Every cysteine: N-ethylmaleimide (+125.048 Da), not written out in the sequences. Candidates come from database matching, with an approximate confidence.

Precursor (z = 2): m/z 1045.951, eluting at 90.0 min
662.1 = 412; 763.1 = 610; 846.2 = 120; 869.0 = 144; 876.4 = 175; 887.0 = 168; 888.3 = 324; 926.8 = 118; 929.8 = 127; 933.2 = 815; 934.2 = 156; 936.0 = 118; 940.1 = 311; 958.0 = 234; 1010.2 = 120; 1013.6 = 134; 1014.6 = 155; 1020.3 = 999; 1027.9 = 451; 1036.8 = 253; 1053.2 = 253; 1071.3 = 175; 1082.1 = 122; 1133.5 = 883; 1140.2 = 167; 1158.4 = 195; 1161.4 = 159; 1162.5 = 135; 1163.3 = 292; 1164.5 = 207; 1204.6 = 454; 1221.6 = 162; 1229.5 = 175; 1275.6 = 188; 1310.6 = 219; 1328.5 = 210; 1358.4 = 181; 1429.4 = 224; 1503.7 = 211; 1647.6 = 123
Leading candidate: SCQGSCAALSGLTGCTTR
Chance of being right: 0.99
Also possible: none
Formula: C83H135N25O32S3
Bonds covered: 11 of 17
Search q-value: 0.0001
Precursor neutral mass: 2089.887 Da
Stretches of unproven order: S1-C2, G4-S5, G14-R18
Assigned peaks: 662.1: y5, 763.1: y6, 876.4: y7, 887.0: b7, 888.3: y16^2, 933.2: y8, 934.2: y8 13C, 940.1: b8-H2O, 958.0: b8, 1020.3: y9, 1036.8: precursor-H2O^2, 1053.2: b9-H2O, 1071.3: b9, 1133.5: y10, 1140.2: b10-H2O, 1158.4: b10, 1204.6: y11, 1275.6: y12, 1328.5: b12, 1429.4: b13, 1503.7: y13, 1647.6: y15

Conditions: Cleavage enzyme: trypsin. Which instrument and fragmentation? Orbitrap Fusion Lumos and CID. The fragment scans are low resolution (about ±0.5 m/z).